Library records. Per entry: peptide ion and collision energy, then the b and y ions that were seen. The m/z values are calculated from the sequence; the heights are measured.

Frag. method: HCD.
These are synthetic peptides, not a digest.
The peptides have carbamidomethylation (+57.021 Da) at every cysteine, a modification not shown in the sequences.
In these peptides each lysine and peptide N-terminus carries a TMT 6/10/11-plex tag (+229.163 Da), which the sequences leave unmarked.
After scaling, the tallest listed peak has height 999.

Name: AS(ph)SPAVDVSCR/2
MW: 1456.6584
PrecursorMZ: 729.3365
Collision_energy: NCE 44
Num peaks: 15
175.119 490 y1
301.207 390 b1
335.150 110 y2
422.182 130 y3
452.221 30 y8(2+)
468.206 30 b2
521.250 999 y4
555.238 30 b3
636.277 80 y5
723.328 50 b5
735.345 30 y6
806.383 20 y7
903.435 130 y8
937.423 30 b7
990.467 50 y9

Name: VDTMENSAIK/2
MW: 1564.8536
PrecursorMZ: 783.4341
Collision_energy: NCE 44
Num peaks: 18
329.239 380 b1
376.276 789 y1
444.266 999 b2
489.360 290 y2
545.313 370 b3
560.397 140 y3
647.429 150 y4
676.354 240 b4
761.472 80 y5
805.396 260 b5
890.514 60 y6
919.439 230 b6
1006.471 200 b7
1021.555 40 y7
1077.508 110 b8
1122.603 50 y8
1190.592 30 b9
1237.630 40 y9

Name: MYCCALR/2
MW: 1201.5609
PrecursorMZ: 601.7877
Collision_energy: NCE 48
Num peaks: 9
175.119 999 y1
288.203 90 y2
359.240 100 y3
361.211 759 b1
519.271 60 y4
524.274 519 b2
684.305 330 b3
842.365 60 y6
844.335 150 b4

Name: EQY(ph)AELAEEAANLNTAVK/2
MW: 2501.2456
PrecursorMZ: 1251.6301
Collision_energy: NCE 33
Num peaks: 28
359.213 320 b1
376.276 999 y1
475.344 390 y2
487.271 240 b2
546.381 290 y3
647.429 320 y4
730.301 190 b3
761.472 370 y5
801.338 170 b4
874.556 170 y6
930.381 480 b5
988.599 290 y7
1043.465 519 b6
1059.636 260 y8
1114.502 340 b7
1130.673 310 y9
1259.716 200 y10
1372.587 240 b9
1388.758 210 y11
1443.624 150 b10
1459.795 210 y12
1514.661 100 b11
1572.879 180 y13
1628.704 90 b12
1701.922 50 y14
1741.788 60 b13
1772.959 60 y15
1855.831 50 b14

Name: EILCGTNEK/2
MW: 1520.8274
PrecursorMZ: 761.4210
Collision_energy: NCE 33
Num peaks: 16
359.213 999 b1
376.276 490 y1
472.297 739 b2
505.318 140 y2
585.381 470 b3
619.361 180 y3
720.409 120 y4
745.412 250 b4
777.430 420 y5
802.433 90 b5
903.481 70 b6
937.461 440 y6
1017.524 60 b7
1050.545 330 y7
1146.566 150 b8
1163.629 210 y8

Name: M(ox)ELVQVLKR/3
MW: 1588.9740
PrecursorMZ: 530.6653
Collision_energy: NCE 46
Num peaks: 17
175.119 999 y1
323.234 55 y3(2+)
372.768 110 y4(2+)
377.206 66 b1
436.798 77 y5(2+)
486.332 176 y6(2+)
506.248 220 b2
532.377 77 y2
542.874 274 y7(2+)
607.395 296 y8(2+)
619.332 154 b3
645.461 110 y3
718.401 66 b4
744.529 154 y4
872.588 252 y5
971.656 154 y6
1084.740 66 y7

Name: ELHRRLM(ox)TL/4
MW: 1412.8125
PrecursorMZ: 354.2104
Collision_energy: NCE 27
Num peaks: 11
132.102 214 y1
307.858 250 b5(3+)
345.552 214 b6(3+)
359.213 606 b1
383.232 178 b4(2+)
394.564 999 b7(3+)
428.247 856 b8(3+)
461.283 71 b5(2+)
471.769 71 y7(2+)
472.297 71 b2
517.825 36 b6(2+)

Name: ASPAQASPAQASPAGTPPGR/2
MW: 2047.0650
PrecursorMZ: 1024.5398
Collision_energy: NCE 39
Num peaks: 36
175.119 110 y1
232.140 20 y2
301.207 699 b1
329.193 100 y3
388.239 999 b2
426.246 849 y4
485.292 20 b3
527.294 60 y5
556.329 260 b4
584.315 100 y6
603.815 10 y13(2+)
655.352 40 y7
684.388 490 b5
752.405 340 y8
755.425 400 b6
782.397 10 y17(2+)
830.924 10 y18(2+)
839.437 190 y9
842.457 490 b7
874.440 20 y19(2+)
910.474 140 y10
1038.533 80 y11
1109.570 50 y12
1138.605 100 b10
1206.623 500 y13
1209.642 90 b11
1293.655 220 y14
1296.675 100 b12
1364.692 170 y15
1464.764 20 b14
1492.750 50 y16
1521.786 20 b15
1563.787 40 y17
1622.834 30 b16
1660.840 190 y18
1747.872 50 y19

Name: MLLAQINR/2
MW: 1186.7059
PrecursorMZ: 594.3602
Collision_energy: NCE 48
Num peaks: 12
175.119 929 y1
289.162 150 y2
361.211 999 b1
402.246 120 y3
474.295 979 b2
530.305 50 y4
587.379 759 b3
601.342 90 y5
658.416 420 b4
714.426 80 y6
786.474 120 b5
827.510 70 y7